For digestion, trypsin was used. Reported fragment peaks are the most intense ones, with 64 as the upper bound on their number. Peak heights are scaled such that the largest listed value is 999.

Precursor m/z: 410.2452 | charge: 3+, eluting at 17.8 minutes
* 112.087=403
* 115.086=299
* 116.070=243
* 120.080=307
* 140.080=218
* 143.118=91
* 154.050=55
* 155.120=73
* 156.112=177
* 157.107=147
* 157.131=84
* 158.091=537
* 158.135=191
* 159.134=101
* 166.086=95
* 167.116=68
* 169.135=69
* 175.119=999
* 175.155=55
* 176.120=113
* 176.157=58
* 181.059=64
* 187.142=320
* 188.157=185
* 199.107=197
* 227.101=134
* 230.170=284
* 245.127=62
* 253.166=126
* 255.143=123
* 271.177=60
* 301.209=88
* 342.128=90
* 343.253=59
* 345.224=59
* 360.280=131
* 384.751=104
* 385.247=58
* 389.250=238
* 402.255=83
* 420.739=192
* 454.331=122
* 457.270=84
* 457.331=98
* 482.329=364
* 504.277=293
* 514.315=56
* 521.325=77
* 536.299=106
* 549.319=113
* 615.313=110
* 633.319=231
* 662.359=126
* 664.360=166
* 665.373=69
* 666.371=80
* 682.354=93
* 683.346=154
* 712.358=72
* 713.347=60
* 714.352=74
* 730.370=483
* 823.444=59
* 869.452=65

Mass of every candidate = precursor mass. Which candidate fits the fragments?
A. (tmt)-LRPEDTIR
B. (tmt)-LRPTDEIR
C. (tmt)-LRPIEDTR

Candidate A, (tmt)-LRPEDTIR.

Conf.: 99%
Labelled peaks: y1 at 175.119 | y1-NH3 at 158.091 | y6 at 730.370 | immonium R-NH3 at 112.087 | b2-NH3 at 482.329 | y4 at 504.277 | cleaved tag at 230.170 | y3 at 389.250 | y5 at 633.319 | b5 2+ at 420.739 | y1-H2O at 157.107 | y5-H2O at 615.313 | internal-PED at 342.128 | y6-H2O at 712.358 | y7-NH3 at 869.452 | y2-NH3 at 271.177 | y6-NH3 at 713.347 | b1 at 343.253 | b5-NH3 at 823.444